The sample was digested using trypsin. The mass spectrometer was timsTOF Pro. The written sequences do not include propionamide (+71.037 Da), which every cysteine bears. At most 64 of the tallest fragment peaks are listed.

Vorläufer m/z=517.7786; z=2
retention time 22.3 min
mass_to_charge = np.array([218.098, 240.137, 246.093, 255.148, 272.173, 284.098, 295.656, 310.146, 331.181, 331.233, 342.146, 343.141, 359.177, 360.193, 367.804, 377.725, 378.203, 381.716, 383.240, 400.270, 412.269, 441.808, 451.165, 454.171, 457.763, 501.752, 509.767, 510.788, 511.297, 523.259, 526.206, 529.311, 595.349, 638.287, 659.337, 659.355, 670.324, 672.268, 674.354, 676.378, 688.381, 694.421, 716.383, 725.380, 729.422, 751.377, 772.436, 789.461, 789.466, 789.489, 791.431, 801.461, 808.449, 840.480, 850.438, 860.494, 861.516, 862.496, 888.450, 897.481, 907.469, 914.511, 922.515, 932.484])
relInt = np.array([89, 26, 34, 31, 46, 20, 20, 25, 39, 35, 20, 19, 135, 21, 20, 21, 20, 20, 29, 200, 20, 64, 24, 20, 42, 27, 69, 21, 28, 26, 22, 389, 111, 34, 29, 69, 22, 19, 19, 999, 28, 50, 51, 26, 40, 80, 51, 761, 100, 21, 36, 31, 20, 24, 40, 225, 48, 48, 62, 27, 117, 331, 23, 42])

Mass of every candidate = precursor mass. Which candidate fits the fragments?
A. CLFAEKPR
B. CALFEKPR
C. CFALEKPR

The answer is B, CALFEKPR. The b and y ion matches total 4 for A, 8 for B and 4 for C.

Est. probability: 99%
Peak annotations:
| m/z | ion |
|---|---|
| 676.38 | y5 |
| 789.46 | y6 |
| 529.31 | y4 |
| 860.49 | y7 |
| 400.27 | y3 |
| 359.18 | b3 |
| 218.10 | a2 |
| 659.36 | y5-NH3 |
| 772.44 | y6-NH3 |
| 272.17 | y2 |
| 331.18 | a3 |
| 246.09 | b2 |
| 255.15 | y2-NH3 |
| 383.24 | y3-NH3 |
| 511.30 | y4-H2O |